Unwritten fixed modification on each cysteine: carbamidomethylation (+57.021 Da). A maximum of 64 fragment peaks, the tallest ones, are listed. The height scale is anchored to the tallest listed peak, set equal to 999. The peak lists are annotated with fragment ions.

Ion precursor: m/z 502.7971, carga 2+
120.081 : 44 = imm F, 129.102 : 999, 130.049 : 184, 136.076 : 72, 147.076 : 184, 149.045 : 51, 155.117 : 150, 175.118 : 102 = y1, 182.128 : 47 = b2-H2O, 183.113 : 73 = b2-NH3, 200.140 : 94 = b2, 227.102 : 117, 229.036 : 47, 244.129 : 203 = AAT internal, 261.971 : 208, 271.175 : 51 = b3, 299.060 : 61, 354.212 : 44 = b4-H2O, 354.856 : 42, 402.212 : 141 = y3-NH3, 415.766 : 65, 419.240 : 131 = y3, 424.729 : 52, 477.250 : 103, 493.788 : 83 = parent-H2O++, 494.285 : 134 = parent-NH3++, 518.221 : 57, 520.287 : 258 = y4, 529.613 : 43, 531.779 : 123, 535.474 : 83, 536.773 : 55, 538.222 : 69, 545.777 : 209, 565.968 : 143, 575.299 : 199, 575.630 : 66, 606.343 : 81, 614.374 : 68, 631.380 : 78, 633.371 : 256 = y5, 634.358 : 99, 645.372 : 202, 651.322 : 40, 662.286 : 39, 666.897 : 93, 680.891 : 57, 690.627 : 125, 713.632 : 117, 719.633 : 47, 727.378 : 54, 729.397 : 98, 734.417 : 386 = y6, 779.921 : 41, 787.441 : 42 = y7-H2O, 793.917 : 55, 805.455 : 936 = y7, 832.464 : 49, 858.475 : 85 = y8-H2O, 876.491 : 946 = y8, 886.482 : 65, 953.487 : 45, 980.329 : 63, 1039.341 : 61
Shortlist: {"KAATITPFR": "very high, 99%"}
Mods: none | Molecular formula: C46H77N13O12 | Calculated mass: 1003.5815 Da | Matched intensity: 45% | Source protein: NAD(P) transhydrogenase, mitochondrial (NNT, Q13423) | Protein positions: 462-470 | Taxon: Homo sapiens | Stretches of unproven order: P7-F8

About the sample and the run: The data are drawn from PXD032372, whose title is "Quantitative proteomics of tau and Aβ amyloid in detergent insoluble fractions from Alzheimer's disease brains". Taxon: Homo sapiens. Sample conditions: material: frontal cortex; clinical group: Alzheimer's disease. Proteins were proteolysed with Lys-N. Spectra were acquired by HCD fragmentation; the instrument was Orbitrap Eclipse.